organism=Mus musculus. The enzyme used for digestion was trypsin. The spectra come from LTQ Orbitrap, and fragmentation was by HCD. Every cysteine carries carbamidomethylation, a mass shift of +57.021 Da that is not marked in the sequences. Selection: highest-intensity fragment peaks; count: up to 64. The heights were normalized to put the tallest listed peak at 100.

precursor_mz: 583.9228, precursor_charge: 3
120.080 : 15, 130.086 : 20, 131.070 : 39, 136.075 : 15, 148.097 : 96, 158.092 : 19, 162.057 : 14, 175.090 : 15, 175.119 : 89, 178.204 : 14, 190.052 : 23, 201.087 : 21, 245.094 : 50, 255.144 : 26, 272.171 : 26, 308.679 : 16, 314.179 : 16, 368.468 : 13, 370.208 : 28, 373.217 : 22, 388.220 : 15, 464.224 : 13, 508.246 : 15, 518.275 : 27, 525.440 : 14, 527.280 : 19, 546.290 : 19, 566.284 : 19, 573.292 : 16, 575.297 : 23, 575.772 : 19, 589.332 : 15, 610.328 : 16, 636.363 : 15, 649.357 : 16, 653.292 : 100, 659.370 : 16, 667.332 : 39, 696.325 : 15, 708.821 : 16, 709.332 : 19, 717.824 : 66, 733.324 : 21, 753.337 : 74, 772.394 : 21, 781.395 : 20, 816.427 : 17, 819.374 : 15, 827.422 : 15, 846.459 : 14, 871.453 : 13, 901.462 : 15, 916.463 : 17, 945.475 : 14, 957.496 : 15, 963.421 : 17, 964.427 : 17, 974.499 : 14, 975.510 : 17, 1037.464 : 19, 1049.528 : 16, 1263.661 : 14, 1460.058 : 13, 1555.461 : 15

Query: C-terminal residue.
Arginine (R)

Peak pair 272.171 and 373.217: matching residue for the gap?
Gap: 101.046 | Match: threonine (T) | Residue mass: 101.048

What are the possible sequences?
{"(ac)-AMAEGERTECAETPR": "99%"}

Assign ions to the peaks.
mz,ion
175.119,y1
272.171,y2
373.217,y3
573.292,y5
733.324,y6
963.421,y8
653.292,y11^2+
717.824,y12^2+
753.337,y13^2+
245.094,b2
158.092,y1-NH3
255.144,y2-NH3
708.821,y12-H2O^2+
964.427,y8 M+1

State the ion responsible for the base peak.
m/z 653.292: y11^2+, the last 11 residues (GERTECAETPR), charge 2+.

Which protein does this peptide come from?
Serine/threonine-protein phosphatase 5 (Ppp5c, Q60676), residues 2 to 16.

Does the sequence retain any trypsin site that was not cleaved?
Uncut after R7; total 1.

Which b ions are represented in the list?
b2.